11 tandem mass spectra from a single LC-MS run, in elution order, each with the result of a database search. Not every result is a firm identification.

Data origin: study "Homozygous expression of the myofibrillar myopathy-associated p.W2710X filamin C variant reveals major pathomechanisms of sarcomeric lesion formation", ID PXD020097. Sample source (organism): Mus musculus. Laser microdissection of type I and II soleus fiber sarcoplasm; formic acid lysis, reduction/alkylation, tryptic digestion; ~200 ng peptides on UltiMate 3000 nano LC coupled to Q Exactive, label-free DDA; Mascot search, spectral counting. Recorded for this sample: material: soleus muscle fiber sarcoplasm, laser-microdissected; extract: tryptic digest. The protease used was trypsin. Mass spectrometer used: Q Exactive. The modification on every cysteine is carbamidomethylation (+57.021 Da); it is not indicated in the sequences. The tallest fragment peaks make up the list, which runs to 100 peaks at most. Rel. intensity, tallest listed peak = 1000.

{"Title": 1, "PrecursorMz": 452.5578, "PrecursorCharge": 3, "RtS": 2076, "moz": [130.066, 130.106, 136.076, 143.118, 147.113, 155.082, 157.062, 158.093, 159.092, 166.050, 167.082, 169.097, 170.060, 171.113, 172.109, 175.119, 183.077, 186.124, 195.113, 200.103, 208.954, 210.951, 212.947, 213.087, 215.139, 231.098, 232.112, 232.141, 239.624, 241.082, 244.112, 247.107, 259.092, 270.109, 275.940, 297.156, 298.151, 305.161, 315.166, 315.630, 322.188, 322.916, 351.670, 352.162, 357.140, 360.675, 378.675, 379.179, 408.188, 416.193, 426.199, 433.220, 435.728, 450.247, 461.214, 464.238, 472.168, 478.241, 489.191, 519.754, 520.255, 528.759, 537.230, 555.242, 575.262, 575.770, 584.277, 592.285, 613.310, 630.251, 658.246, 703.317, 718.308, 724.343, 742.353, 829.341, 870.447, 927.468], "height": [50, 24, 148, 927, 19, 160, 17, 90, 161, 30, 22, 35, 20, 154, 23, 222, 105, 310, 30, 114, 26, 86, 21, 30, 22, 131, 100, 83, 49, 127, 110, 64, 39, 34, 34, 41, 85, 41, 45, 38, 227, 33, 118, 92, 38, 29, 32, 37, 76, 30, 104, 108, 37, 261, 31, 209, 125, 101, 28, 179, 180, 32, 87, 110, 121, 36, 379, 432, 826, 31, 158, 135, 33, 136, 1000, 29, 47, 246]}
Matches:
* GLEEGKEYQFR - firm
Stretches of unproven order: G1-L2
Fragment assignments: y(1) (175.119), y(2) (322.188), y(3) (450.247), y(4) (613.310), y(5) (742.353), y(6) (870.447), y(6)(2+) (435.728), y(7) (927.468), y(7)(2+) (464.238), y(8)(2+) (528.759), b(2) (171.113), y(1)-NH3 (158.093), y(2)-NH3 (305.161), y(3)-NH3 (433.220), y(5)-H2O (724.343), y(8)-H2O(2+) (519.754), y(9)-H2O(2+) (584.277), a(2) (143.118), int(GK) (186.124), int(EE-CO) (231.098), int(EE-H2O) (241.082), int(EE) (259.092), int(EGK-H2O) (297.156), int(EGK) (315.166), immonium Y (136.076), y(8)-H2O(2+) iso1 (520.255)

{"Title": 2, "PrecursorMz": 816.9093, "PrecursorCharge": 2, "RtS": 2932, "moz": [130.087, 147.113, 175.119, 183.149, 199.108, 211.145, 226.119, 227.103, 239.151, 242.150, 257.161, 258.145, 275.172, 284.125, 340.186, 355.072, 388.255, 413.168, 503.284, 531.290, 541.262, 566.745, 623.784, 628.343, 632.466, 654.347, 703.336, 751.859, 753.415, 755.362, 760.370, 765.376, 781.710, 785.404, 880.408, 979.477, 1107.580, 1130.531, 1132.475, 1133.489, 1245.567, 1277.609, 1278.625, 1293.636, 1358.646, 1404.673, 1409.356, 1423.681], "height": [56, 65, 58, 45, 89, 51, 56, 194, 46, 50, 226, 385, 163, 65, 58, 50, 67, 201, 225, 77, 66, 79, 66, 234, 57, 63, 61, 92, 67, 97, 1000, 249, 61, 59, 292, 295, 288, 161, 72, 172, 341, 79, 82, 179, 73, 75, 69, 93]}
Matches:
* IPEGEKVDFDDIQK - firm
Stretches of unproven order: G4-E5, F9-D10
Fragment assignments: y(1) (147.113), y(2) (275.172), y(3) (388.255), y(4) (503.284), y(6) (765.376), y(7) (880.408), y(8) (979.477), y(9) (1107.580), y(11) (1293.636), y(13)(2+) (760.370), b(2) (211.145), b(3) (340.186), b(6) (654.347), b(7) (753.415), b(10) (1130.531), b(11) (1245.567), b(12) (1358.646), y(1)-NH3 (130.087), y(2)-H2O (257.161), y(2)-NH3 (258.145), y(12)-H2O (1404.673), y(12)-NH3(2+) (703.336), y(13)-NH3(2+) (751.859), a(2) (183.149), int(PE-CO) (199.108), int(PE) (227.103), int(IQ) (242.150), int(PEG) (284.125), int(PEGE) (413.168), int(PEGEK) (541.262)

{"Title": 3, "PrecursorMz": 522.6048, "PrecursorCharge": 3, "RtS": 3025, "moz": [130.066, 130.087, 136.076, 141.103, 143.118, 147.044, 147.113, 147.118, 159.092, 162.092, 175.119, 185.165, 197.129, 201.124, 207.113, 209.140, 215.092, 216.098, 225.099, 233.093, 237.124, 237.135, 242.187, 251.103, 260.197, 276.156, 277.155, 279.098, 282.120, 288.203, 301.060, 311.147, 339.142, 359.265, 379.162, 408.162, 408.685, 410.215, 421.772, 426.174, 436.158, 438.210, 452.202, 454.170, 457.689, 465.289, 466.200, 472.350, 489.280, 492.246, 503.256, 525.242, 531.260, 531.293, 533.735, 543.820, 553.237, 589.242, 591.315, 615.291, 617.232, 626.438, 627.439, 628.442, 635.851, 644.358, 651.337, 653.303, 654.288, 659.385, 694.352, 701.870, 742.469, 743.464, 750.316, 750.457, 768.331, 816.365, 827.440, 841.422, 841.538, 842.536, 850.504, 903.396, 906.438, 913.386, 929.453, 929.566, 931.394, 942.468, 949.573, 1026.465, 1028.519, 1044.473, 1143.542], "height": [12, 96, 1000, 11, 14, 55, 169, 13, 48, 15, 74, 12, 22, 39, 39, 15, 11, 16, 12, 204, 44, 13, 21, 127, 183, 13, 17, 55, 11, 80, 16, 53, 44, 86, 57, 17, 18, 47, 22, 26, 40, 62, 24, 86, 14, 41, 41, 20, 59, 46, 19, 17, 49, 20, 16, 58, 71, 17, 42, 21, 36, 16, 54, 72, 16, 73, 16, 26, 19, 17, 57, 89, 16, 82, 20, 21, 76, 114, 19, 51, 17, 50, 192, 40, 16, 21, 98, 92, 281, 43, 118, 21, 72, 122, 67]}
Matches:
* YDGGSHVTNYIVLK - firm
Stretches of unproven order: G3-S5, T8-N9
Fragment assignments: y(1) (147.113), y(2) (260.197), y(3) (359.265), y(4) (472.350), y(7) (850.504), y(8) (949.573), y(9)(2+) (543.820), y(12)(2+) (644.358), y(13)(2+) (701.870), b(2) (279.098), b(6) (617.232), b(9) (931.394), b(9)(2+) (466.200), y(1)-NH3 (130.087), y(2)-H2O (242.187), b(9)-H2O (913.386), b(9)-NH3(2+) (457.689), a(2) (251.103), a(9) (903.396), int(VT) (201.124), int(HV-CO) (209.140), int(TN) (216.098), int(SH) (225.099), int(HV) (237.135), int(YI) (277.155), int(GSH) (282.120), int(GGSH) (339.142), int(TNY) (379.162), int(TNYI) (492.246), immonium Y (136.076)

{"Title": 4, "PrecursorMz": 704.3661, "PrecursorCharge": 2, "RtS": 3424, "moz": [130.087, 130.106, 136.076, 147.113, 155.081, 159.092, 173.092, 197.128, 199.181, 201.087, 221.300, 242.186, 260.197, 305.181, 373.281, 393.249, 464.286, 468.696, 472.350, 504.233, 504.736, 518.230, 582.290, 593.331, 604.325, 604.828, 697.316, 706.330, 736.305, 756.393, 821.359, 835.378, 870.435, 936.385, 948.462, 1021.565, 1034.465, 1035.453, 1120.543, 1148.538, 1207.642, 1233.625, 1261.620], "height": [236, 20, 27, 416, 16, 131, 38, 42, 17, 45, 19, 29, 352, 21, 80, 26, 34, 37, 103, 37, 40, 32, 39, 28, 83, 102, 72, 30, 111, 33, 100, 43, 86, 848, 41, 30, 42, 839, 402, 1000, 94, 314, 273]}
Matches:
* AEWYRDDVLLK - firm
Stretches of unproven order: A1-E2, Y4-R5
Fragment assignments: y(1) (147.113), y(2) (260.197), y(3) (373.281), y(4) (472.350), y(8) (1021.565), y(9) (1207.642), y(9)(2+) (604.325), b(2) (201.087), b(5) (706.330), b(6) (821.359), b(7) (936.385), b(7)(2+) (468.696), b(8) (1035.453), b(8)(2+) (518.230), b(9) (1148.538), b(10) (1261.620), y(1)-NH3 (130.087), y(2)-H2O (242.186), a(2) (173.092), a(9) (1120.543), a(10) (1233.625), immonium Y (136.076), immonium W (159.092), y(9)(2+) iso1 (604.828)

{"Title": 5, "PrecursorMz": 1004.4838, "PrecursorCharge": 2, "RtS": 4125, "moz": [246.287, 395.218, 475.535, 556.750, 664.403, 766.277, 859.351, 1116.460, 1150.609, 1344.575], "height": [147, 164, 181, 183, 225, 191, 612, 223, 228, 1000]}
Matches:
* RSGEGQEDAGELDFSGLLK - tentative
Fragment assignments: y(6) (664.403), b(8) (859.351), b(11) (1116.460), b(13) (1344.575)

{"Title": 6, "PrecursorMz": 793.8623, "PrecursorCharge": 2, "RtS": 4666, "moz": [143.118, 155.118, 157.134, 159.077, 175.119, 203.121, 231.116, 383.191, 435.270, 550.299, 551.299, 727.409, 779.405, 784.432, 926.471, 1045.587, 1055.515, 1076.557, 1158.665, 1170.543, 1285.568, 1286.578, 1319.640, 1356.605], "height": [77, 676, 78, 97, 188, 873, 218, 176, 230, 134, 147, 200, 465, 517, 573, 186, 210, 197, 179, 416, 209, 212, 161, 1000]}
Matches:
* VMADDEFTQDLFR - firm
Stretches of unproven order: V1-M2, T8-Q9, L11-F12
Fragment assignments: y(1) (175.119), y(3) (435.270), y(4) (550.299), y(6) (779.405), y(7) (926.471), y(8) (1055.515), y(9) (1170.543), y(10) (1285.568), y(11) (1356.605), b(2) (231.116), a(2) (203.121), y(10) iso1 (1286.578)

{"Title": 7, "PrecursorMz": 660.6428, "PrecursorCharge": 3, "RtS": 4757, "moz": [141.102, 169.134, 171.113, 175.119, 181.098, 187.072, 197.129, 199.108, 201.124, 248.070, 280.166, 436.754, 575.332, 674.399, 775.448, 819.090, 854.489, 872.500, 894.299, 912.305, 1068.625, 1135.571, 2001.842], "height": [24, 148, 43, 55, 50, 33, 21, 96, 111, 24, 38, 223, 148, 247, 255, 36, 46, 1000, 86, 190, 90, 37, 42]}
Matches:
* FSCDTDGEPVPTVTWLR - good
Stretches of unproven order: F1-E8, P9-V10, T14-L16
Fragment assignments: y(1) (175.119), y(4) (575.332), y(5) (674.399), y(6) (775.448), y(7) (872.500), y(7)(2+) (436.754), y(9) (1068.625), b(8) (912.305), y(7)-H2O (854.489), b(8)-H2O (894.299), int(PV-CO) (169.134), int(PT-CO) (171.113), int(PT-H2O) (181.098), int(GE) (187.072), int(PV) (197.129), int(PT) (199.108), int(TV) (201.124), int(SC) (248.070)

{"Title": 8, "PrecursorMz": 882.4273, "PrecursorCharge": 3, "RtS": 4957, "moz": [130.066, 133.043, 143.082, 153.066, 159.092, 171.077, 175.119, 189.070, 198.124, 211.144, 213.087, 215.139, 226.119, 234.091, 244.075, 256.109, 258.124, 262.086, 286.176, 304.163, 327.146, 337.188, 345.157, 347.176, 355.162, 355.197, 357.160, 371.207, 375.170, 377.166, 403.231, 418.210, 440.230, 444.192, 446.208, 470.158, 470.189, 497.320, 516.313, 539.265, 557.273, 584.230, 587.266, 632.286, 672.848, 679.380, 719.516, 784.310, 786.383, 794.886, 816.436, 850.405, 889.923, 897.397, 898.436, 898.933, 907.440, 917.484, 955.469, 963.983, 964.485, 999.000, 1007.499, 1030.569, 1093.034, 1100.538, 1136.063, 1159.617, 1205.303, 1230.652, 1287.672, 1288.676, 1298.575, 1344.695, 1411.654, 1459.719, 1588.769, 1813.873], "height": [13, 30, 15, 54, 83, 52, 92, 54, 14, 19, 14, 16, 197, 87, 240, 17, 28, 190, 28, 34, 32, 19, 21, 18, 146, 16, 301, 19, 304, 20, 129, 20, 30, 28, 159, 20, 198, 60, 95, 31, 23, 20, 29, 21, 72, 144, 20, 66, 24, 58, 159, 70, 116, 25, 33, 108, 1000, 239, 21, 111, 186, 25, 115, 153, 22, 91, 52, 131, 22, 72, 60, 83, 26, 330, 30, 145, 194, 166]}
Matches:
* CTLAWSLPQEDGGAEITHYIVER - firm
Stretches of unproven order: C1-T2, P8-Q9
Fragment assignments: y(1) (175.119), y(2) (304.163), y(3) (403.231), y(4) (516.313), y(5) (679.380), y(6) (816.436), y(7) (917.484), y(8) (1030.569), y(9) (1159.617), y(10) (1230.652), y(11) (1287.672), y(12) (1344.695), y(12)(2+) (672.848), y(13) (1459.719), y(14) (1588.769), y(14)(2+) (794.886), y(16) (1813.873), y(16)(2+) (907.440), y(17)(2+) (963.983), y(18)(2+) (1007.499), y(19)(2+) (1100.538), y(20)(2+) (1136.063), b(2) (262.086), b(3) (375.170), b(4) (446.208), b(5) (632.286), y(15)-NH3(2+) (850.405), y(16)-H2O(2+) (898.436), y(16)-NH3(2+) (898.933), y(17)-NH3(2+) (955.469), b(2)-H2O (244.075), b(3)-H2O (357.160), a(1) (133.043), a(2) (234.091), a(3) (347.176), a(4) (418.210), int(PQ-CO) (198.124), int(LP) (211.144), int(TL) (215.139), int(PQ) (226.119), int(AW) (258.124), int(TLA) (286.176), int(AWS-H2O) (327.146), int(AWS) (345.157), int(PQE) (355.162), int(LAW) (371.207), int(PQED) (470.189), int(PQEDGG) (584.230), immonium W (159.092), y(17)(2+) iso1 (964.485), y(11) iso1 (1288.676)

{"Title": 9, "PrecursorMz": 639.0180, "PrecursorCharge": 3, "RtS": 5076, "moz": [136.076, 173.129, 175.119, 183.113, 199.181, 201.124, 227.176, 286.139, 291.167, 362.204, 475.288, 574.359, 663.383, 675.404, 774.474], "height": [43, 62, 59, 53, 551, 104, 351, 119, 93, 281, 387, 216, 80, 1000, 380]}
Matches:
* IILDGLDADNTVTVIAGSK - good
Stretches of unproven order: L3-T11, G17-K19
Fragment assignments: y(3) (291.167), y(4) (362.204), y(5) (475.288), y(6) (574.359), y(7) (675.404), y(8) (774.474), b(2) (227.176), a(2) (199.181), int(TV-CO) (173.129), int(TV-H2O) (183.113), int(TV) (201.124), int(LDG) (286.139)

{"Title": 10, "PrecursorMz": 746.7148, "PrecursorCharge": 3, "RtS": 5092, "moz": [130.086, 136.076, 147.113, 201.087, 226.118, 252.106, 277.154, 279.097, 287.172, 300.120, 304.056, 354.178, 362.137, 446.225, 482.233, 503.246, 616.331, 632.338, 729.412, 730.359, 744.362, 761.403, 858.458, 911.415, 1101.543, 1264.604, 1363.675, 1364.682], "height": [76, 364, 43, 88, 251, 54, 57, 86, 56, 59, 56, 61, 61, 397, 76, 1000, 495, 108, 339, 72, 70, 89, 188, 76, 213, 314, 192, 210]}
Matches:
* GSVAGGAVYLVYDQELLGPSDK - good
Stretches of unproven order: G1-L10, D13-Q14, P19-D21
Fragment assignments: y(1) (147.113), y(4) (446.225), y(5) (503.246), y(6) (616.331), y(7) (729.412), y(8) (858.458), y(10) (1101.543), y(11) (1264.604), y(12) (1363.675), y(1)-NH3 (130.086), b(3)-H2O (226.118), b(5)-H2O (354.178), b(7)-H2O (482.233), b(9)-H2O (744.362), int(YL) (277.154), int(YD) (279.097), int(PSD) (300.120), immonium Y (136.076), y(12) iso1 (1364.682)

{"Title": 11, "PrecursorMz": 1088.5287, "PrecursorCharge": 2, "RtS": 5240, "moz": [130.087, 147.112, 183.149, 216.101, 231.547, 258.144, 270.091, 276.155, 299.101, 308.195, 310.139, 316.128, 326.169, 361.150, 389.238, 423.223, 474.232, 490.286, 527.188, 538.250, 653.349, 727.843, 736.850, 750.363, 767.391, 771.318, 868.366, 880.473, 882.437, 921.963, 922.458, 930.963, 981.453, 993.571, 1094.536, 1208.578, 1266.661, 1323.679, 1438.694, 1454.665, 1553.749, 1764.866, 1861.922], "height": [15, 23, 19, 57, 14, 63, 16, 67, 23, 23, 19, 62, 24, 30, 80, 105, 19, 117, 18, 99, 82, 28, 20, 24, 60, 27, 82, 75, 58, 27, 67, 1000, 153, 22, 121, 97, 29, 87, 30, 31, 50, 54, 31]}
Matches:
* WEPPLDDGGSEIINYTLEK - firm
Stretches of unproven order: W1-E2, P4-D6, G9-I12
Fragment assignments: y(1) (147.112), y(2) (276.155), y(3) (389.238), y(4) (490.286), y(5) (653.349), y(6) (767.391), y(7) (880.473), y(11) (1266.661), y(12) (1323.679), y(13) (1438.694), y(16)(2+) (882.437), y(17)(2+) (930.963), b(2) (316.128), y(1)-NH3 (130.087), y(2)-H2O (258.144), y(6)-NH3 (750.363), y(17)-H2O(2+) (921.963), int(PPL) (308.195), int(PLD) (326.169), int(PPLD) (423.223), int(PPLDD) (538.250)